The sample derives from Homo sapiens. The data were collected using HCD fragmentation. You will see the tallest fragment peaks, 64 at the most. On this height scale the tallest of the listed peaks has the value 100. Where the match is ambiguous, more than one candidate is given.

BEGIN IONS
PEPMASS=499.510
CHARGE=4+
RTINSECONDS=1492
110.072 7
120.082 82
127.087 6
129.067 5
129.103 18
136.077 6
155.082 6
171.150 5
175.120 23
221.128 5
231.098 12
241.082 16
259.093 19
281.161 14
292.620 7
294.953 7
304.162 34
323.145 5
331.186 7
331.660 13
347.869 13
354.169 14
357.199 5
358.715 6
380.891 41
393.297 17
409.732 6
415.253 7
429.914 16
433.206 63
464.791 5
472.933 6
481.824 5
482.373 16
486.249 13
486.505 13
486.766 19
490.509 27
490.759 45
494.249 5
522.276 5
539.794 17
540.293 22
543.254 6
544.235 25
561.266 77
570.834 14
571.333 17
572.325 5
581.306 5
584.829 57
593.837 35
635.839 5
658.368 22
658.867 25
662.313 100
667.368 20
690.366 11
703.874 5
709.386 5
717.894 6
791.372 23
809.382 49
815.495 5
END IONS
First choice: EEIAKHKGPPVFTQEER
Conf.: fairly high
Modified residues: none
Monoisotopic mass: 1994.0221 Da
Matched intensity: 66%
Bonds covered: 7 of 16
Source protein: Ethanolamine-phosphate cytidylyltransferase (PCYT2, Q99447)
Location: 60-76
Order not shown by the fragments: I3-V11
Assignments:
mz,ion
110.07,immonium H
120.08,immonium F
127.09,int. GP-CO
155.08,int. GP
175.12,y1
231.10,a2
241.08,b2-H2O
259.09,b2
304.16,y2
323.15,y5-NH3^2
331.66,y5^2
354.17,b3-H2O
409.73,b7-H2O^2
433.21,y3
486.77,b9-H2O^2
494.25,y8-H2O^2
543.25,y4-H2O
544.24,y4-NH3
561.27,y4
584.83,b11-H2O^2
593.84,b11^2
658.37,b12-H2O^2
658.87,b12-H2O^2+i
662.31,y5
667.37,b12^2
690.37,b6-H2O
709.39,b13-NH3^2
717.89,b13^2
791.37,y6-H2O
809.38,y6